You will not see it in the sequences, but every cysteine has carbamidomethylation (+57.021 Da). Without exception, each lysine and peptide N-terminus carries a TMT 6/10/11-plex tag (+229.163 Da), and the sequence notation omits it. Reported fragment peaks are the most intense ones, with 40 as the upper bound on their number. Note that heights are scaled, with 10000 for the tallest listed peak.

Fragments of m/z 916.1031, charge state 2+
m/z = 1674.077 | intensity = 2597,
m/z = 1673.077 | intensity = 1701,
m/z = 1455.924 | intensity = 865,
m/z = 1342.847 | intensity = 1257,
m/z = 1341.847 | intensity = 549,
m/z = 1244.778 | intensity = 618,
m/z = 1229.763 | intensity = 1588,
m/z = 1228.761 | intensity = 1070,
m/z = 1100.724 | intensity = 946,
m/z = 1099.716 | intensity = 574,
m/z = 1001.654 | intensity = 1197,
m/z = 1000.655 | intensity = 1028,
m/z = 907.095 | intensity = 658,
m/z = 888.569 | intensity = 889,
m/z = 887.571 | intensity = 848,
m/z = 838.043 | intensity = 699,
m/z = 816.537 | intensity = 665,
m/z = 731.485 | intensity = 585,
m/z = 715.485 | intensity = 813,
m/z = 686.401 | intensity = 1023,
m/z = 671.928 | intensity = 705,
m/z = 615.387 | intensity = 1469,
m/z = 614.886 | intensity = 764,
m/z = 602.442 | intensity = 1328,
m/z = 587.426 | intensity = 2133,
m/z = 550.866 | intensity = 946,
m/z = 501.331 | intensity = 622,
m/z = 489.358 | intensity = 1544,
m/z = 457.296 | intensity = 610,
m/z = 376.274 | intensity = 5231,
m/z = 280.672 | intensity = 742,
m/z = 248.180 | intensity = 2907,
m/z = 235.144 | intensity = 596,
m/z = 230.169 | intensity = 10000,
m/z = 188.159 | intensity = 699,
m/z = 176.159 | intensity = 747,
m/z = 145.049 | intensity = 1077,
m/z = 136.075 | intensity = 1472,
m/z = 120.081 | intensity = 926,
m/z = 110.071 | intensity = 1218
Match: KPFLRELLK
Match confidence: very strong
Mods: only the fixed ones
Error: -8.0 ppm
Share of listed intensity explained: 62%
Protein match: LINE-1 type transposase domain-containing protein 1 (L1td1, Q587J6)
Residues: 266-274
Species: Mus musculus
Measured neutral mass: 1830.192 Da
Order taken from the database: P2-F3
Marked peaks: [(230.169, "intact tag"), (376.274, "y1"), (587.426, "b1"), (1229.763, "b6"), (489.358, "y2"), (615.387, "b6++"), (602.442, "y3"), (1342.847, "b7"), (1001.654, "y6 M+1"), (1000.655, "y6"), (550.866, "b5++"), (1100.724, "b5"), (120.081, "F immonium"), (888.569, "y5 M+1"), (1455.924, "b8"), (887.571, "y5"), (671.928, "b7++"), (907.095, "p-H2O++"), (1244.778, "y8"), (731.485, "y4")]

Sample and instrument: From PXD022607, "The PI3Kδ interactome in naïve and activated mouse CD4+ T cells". Species of origin: Mus musculus. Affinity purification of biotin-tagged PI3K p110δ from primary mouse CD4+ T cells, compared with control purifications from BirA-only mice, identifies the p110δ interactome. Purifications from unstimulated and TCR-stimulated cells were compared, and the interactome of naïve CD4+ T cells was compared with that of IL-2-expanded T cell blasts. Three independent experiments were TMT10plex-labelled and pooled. Sample conditions: material: CD4+ T cell blasts; extract: streptavidin affinity purification; mixed: p110δ-AviTag vs control pull-down, unstimulated vs TCR-stimulated. The peptides result from digestion with trypsin. Which instrument and fragmentation? Q Exactive Plus and HCD.